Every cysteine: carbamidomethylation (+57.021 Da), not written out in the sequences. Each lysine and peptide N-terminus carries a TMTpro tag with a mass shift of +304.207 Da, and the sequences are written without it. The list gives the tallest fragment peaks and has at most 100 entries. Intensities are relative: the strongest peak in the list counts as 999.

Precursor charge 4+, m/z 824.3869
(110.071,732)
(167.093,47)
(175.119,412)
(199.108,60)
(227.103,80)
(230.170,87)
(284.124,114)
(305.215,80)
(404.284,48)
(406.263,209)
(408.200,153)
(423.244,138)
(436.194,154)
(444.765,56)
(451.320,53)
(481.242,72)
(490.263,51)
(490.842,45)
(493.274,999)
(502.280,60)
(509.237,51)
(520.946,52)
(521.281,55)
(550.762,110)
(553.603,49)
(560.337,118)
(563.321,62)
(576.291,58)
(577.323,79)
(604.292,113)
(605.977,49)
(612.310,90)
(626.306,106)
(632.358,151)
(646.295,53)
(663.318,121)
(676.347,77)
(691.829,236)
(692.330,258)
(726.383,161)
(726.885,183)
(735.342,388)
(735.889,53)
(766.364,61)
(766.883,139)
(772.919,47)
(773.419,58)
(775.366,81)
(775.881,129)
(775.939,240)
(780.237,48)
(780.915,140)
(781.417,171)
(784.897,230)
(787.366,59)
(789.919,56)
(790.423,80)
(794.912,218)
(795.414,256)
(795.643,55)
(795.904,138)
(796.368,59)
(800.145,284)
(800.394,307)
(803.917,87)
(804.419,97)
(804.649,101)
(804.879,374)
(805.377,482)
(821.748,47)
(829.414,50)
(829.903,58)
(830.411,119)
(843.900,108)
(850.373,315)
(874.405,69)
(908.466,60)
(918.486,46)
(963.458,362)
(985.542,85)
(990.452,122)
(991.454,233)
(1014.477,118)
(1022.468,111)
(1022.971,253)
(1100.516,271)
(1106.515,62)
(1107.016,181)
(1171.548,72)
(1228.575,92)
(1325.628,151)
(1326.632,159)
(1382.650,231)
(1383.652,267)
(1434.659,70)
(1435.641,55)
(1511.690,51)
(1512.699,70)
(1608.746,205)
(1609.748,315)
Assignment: TPEGRAS(ph)PAPGSGHPEGPGAHLDMNSLDR
Match confidence: almost certain, 99%
Modified residues: phosphorylation on S7
Calculated mass: 3293.5209 Da
Backbone bonds with an ion: 18 of 28
Source protein: Mitochondrial import receptor subunit TOM70 (TOMM70, O94826)
Taxon: Homo sapiens
Observed mass: 3293.518 Da
Order not shown by the fragments: P2-E3, G4-R5, A6-S7, P8-A9, P10-G13, M24-N25, S26-D28
Marked peaks:
110.071 imm. H
175.119 y1
199.108 int PE-28
227.103 int PE
284.124 int PEG
305.215 tag ion
406.263 b1
423.244 b5^2
436.194 int PGSGH
490.263 y4
493.274 b7-98^2
509.237 int PEGPGA
550.762 y9^2
577.323 b9-98^2
626.306 b9^2
632.358 b3
663.318 y12^2
691.829 y13^2
692.330 y13^2 13C
726.383 b13-98^2
726.885 b13-98^2 13C
735.342 y6
766.364 b13-18^2
775.366 b13^2
794.912 b14-98^2
795.414 b14-98^2 13C
796.368 y15-17^2
804.879 y15^2
805.377 y15^2 13C
843.900 b14^2
850.373 y7
963.458 y8
985.542 b7-98
1022.468 y20^2
1022.971 y20^2 13C
1100.516 y9
1106.515 y22^2
1171.548 y10
1228.575 y11
1325.628 y12
1326.632 y12 13C
1382.650 y13
1383.652 y13 13C
1511.690 y14
1512.699 y14 13C
1608.746 y15
1609.748 y15 13C

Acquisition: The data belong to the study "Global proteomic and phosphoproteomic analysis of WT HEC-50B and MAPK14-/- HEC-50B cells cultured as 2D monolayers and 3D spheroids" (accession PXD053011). Source species: Homo sapiens. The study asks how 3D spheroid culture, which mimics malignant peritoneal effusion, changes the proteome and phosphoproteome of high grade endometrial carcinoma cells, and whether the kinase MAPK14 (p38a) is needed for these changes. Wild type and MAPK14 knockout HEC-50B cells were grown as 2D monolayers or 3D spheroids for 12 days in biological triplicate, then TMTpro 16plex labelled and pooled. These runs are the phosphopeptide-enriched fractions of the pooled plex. Conditions of this sample: strain: HEC-50B; material: cells; time: 12 days culture; extract: phosphopeptides (Fe-NTA enrichment); mixed conditions: wild type and MAPK14 knockout, 2D monolayer and 3D spheroid; fraction: 3. The sample was digested using trypsin. Measured on Orbitrap Exploris 480 (HCD).